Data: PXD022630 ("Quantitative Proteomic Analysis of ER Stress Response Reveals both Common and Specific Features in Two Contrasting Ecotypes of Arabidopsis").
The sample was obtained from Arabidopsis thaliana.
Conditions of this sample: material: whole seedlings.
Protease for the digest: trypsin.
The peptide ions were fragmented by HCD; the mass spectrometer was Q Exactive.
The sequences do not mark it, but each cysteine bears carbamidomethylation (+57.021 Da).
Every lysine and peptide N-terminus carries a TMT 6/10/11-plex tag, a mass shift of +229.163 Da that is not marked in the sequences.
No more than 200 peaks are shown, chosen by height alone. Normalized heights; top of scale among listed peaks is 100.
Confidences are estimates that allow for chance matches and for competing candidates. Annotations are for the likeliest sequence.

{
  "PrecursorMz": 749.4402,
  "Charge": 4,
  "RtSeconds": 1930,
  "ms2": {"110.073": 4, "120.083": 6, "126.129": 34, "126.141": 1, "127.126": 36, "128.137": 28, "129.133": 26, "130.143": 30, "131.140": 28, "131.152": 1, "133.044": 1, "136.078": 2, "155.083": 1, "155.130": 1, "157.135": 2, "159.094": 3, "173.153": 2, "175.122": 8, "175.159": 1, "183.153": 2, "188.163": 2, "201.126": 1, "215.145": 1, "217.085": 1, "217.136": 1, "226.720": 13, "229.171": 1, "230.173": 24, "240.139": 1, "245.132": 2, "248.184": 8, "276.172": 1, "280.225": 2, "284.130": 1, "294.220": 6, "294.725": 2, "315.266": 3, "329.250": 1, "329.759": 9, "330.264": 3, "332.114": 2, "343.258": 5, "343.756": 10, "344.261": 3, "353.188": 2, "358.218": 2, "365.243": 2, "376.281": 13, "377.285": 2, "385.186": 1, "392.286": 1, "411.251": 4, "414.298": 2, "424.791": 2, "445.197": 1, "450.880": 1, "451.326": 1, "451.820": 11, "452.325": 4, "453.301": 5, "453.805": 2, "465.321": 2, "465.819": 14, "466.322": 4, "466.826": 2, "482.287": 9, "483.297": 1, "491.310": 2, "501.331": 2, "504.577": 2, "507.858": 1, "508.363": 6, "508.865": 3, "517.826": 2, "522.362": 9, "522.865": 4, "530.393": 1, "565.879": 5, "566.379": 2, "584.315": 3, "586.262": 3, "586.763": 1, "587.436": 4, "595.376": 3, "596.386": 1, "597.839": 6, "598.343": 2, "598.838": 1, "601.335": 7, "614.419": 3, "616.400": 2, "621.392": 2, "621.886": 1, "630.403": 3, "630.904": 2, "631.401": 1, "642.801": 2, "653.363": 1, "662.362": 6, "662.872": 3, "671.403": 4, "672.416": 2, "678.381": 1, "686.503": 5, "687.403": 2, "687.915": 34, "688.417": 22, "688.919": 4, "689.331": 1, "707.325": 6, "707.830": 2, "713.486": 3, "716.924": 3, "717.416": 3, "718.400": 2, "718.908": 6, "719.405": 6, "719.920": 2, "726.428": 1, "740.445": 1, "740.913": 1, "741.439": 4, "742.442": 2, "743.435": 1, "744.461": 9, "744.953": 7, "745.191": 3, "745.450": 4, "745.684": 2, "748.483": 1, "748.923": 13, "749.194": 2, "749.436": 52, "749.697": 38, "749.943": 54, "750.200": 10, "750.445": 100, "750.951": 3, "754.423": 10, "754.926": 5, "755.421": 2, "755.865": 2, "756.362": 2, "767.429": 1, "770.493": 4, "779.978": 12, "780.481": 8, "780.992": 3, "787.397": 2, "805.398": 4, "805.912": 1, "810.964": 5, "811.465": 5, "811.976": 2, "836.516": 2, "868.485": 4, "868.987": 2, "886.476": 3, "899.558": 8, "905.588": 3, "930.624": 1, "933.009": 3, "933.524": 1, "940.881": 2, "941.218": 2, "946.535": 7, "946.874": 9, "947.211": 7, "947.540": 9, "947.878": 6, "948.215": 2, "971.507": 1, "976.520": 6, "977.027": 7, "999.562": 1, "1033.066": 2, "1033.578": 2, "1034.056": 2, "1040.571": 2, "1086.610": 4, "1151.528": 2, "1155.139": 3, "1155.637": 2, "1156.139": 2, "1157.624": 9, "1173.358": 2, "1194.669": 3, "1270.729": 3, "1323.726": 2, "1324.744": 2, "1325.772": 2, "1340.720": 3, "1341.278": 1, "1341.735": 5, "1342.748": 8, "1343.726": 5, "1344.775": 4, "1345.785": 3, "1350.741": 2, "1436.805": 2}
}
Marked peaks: 120.08 is immonium F, 126.13 is tag reporter, 127.13 is tag reporter, 128.14 is tag reporter, 129.13 is tag reporter, 130.14 is tag reporter, 131.14 is tag reporter, 131.15 is tag reporter, 133.04 is immonium C(cam), 201.13 is IS internal, 217.09 is SE internal, 217.14 is PF-CO internal, 230.17 is tag ion, 245.13 is PF internal, 294.22 is b1^2+, 294.73 is b1^2+ isotope, 332.11 is SED internal, 343.76 is b2^2+, 344.26 is b2^2+ isotope, 358.22 is PFI internal, 376.28 is y1, 377.29 is y1 isotope, 392.29 is b3^2+, 424.79 is y3^2+, 445.20 is ISED internal, 453.30 is y4^2+, 453.81 is y4^2+ isotope, 465.82 is b4^2+, 466.32 is b4^2+ isotope, 466.83 is b4^2+ 2nd isotope, 491.31 is y2, 517.83 is y5^2+, 522.36 is b5^2+, 522.87 is b5^2+ isotope, 565.88 is b6^2+, 566.38 is b6^2+ isotope, 587.44 is b1, 597.84 is y6^2+, 598.34 is y6^2+ isotope, 598.84 is y6^2+ 2nd isotope, 621.39 is b7-H2O^2+, 621.89 is b7-NH3^2+, 630.40 is b7^2+, 630.90 is b7^2+ isotope, 631.40 is b7^2+ 2nd isotope, 653.36 is y7-H2O^2+, 662.36 is y7^2+, 662.87 is y7^2+ isotope, 686.50 is b2, 687.92 is b8^2+, 688.42 is b8^2+ isotope, 688.92 is b8^2+ 2nd isotope, 689.33 is PFISED internal, 718.91 is y8^2+, 719.41 is y8^2+ isotope, 744.46 is b9^2+, 744.95 is b9^2+ isotope, 745.19 is prec-NH3^4+, 745.45 is prec-NH3^4+ isotope, 749.44 is prec^4+, 749.70 is prec^4+ isotope, 749.94 is prec^4+ 2nd isotope, 750.20 is prec^4+ 3rd isotope, 754.42 is y9^2+, 754.93 is y9^2+ isotope, 755.42 is y9^2+ 2nd isotope, 779.98 is b10^2+, 780.48 is b10^2+ isotope, 780.99 is b10^2+ 2nd isotope, 810.96 is y10^2+, 811.47 is y10^2+ isotope, 811.98 is y10^2+ 2nd isotope, 836.52 is b11^2+, 868.49 is y11^2+, 868.99 is y11^2+ isotope, 905.59 is y4, 930.62 is b4, 933.01 is y12^2+, 933.52 is y12^2+ isotope, 976.52 is y13^2+, 977.03 is y13^2+ isotope, 1033.07 is y14^2+, 1033.58 is y14^2+ isotope, 1155.14 is y16^2+, 1155.64 is y16^2+ isotope, 1156.14 is y16^2+ 2nd isotope, 1194.67 is y6, 1323.73 is y7, 1324.74 is y7 isotope, 1436.81 is y8
Candidates:
1) KVPFISEDIALECEGKDK | 0.99
Modifications: only the fixed ones
Monoisotopic mass: 2993.6919 Da
Matched intensity: 61%
Bond coverage: 17 of 17
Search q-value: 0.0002
Protein: Photosystem I reaction center subunit N, chloroplastic (PSAN, P49107)
Taxon: Arabidopsis thaliana
Precursor neutral mass: 2993.732 Da